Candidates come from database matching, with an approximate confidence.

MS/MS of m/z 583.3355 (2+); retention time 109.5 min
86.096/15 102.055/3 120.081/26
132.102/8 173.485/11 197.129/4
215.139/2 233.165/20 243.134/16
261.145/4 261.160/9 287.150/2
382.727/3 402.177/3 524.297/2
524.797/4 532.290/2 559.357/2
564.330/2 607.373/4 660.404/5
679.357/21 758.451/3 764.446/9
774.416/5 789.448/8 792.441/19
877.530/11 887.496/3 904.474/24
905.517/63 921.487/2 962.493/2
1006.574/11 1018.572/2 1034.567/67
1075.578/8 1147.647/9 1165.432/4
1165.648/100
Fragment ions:
86.10 → Imm-L/I
102.06 → Imm-E
120.08 → Imm-F
132.10 → y1
233.17 → a2
243.13 → y2-H2O
261.15 → y2
261.16 → b2
532.29 → internal LFRD
564.33 → b4
679.36 → b5
764.45 → a6
792.44 → b6
877.53 → a7
905.52 → b7
1006.57 → a8
1034.57 → b8
Candidate sequences:
1. FLFRDILEL: 0.99
Monoisotopic mass: 1164.6543 Da; Error: +1.8 ppm; Backbone bonds with an ion: 6 of 8; Protein: Ribonuclease 3 (DROSHA, Q9NRR4); Protein positions: 651-659; Organism: Homo sapiens; Residues the ladder does not order: F1-L2, F3-R4
Probable co-eluting peptide: FLDETLRSLA, charge 2, m/z 582.82; its peaks: y5 559.36, y6 660.40, y7 789.45, y8 904.47, b8 962.49, b9 1075.58

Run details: The sample was taken from Homo sapiens. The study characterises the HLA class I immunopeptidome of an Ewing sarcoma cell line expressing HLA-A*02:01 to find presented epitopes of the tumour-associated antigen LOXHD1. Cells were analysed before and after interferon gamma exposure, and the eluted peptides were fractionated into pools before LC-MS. Sample conditions: run type: fraction series; strain: SK-N-MC expressing HLA-A*02:01; material: cells; health: Ewing sarcoma; treatment: untreated; extract: HLA class I peptides (bb7.2 immunoprecipitation); fraction: 6. No protease was used to prepare these peptides. For these measurements the instrument was Orbitrap Fusion.